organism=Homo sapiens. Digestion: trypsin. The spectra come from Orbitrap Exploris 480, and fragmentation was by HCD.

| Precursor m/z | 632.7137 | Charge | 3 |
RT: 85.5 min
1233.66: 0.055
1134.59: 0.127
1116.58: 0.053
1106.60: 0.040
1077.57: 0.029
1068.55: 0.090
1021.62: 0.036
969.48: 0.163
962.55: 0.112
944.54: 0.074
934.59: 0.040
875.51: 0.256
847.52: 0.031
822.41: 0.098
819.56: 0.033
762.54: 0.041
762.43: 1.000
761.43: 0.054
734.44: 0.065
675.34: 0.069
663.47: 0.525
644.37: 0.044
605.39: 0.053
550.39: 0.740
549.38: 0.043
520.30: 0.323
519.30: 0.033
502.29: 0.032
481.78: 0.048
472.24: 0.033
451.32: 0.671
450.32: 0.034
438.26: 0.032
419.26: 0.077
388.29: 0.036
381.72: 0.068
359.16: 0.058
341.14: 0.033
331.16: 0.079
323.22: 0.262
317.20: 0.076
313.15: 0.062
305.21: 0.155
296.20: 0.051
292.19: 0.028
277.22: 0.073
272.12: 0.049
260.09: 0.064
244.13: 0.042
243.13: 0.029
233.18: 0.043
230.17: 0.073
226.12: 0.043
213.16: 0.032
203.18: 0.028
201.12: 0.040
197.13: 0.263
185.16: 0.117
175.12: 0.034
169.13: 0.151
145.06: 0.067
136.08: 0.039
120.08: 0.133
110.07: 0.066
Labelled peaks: 451.32 = y_1, 550.39 = y_2, 663.47 = y_3, 762.54 = y_4, 819.56 = y_5, 934.59 = y_6, 1021.62 = y_7, 419.26 = b_1, 520.30 = b_2, 762.43 = b_4, 875.51 = b_5, 962.55 = b_6, 1077.57 = b_7, 1134.59 = b_8, 1233.66 = b_9, 502.29 = b_2-H2O, 944.54 = b_6-H2O, 1116.58 = b_8-H2O, 605.39 = a_3, 734.44 = a_4, 847.52 = a_5, 1106.60 = a_8, 185.16 = VI-CO internal, 201.12 = LS internal, 213.16 = VI internal, 243.13 = LE internal, 260.09 = SN[+0.9840]G internal, 272.12 = N[+0.9840]GV internal, 359.16 = SN[+0.9840]GV internal, 305.21 = whole tag
Proposed sequence: [+304.2071]-NTLELSN[+0.9840]GVIVK[+304.2071], probability 99%
Formula: C72[13C]14H148N16[15N]4O26 | Calculated monoisotopic mass: 1895.1225 Da | Error: -1.7 ppm | Intensity explained: 67% | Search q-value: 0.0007 | Protein: Apolipoprotein B-100 (APOB, P04114) | Protein positions: 2865-2876 | Taxon: Homo sapiens | Order not shown by the fragments: L3-E4